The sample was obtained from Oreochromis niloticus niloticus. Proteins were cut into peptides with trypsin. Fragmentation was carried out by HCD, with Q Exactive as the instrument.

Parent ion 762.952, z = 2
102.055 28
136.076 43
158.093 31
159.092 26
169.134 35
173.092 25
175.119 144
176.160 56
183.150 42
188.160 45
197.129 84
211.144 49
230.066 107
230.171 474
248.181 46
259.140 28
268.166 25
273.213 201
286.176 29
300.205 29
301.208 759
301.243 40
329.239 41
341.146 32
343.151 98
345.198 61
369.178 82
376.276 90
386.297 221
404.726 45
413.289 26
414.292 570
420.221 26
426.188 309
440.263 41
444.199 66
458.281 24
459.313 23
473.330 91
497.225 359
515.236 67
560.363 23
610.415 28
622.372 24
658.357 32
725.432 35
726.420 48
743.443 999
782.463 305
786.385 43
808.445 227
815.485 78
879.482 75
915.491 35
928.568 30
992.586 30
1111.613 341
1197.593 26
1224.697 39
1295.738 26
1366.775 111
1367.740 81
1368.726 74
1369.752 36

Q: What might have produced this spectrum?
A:
1) (tmt)-AIPVGDPLLGSTR (0.99)

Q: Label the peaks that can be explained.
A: y7 at 743.44, b1 at 301.21, b2 at 414.29, intact tag at 230.17, y11 at 1111.61, b6 at 782.46, a2 at 386.30, a1 at 273.21, y1 at 175.12, int. PV at 197.13, int. PVGD at 369.18, int. IP at 211.14, y7-NH3 at 726.42, int. IP-CO at 183.15, y12 at 1224.70, int. PV-CO at 169.13, y7-H2O at 725.43, y9 at 915.49, y1-NH3 at 158.09, y2-NH3 at 259.14, b4 at 610.42, y4 at 420.22

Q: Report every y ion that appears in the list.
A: y1, y4, y7, y9, y11 and y12.

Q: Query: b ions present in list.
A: b1, b2, b4 and b6.

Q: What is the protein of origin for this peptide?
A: Aldehyde dehydrogenase 9 family, member A1a, tandem duplicate 2 (ALDH9A1, A0A669CND6), residues 325 to 337.

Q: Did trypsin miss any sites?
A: None present.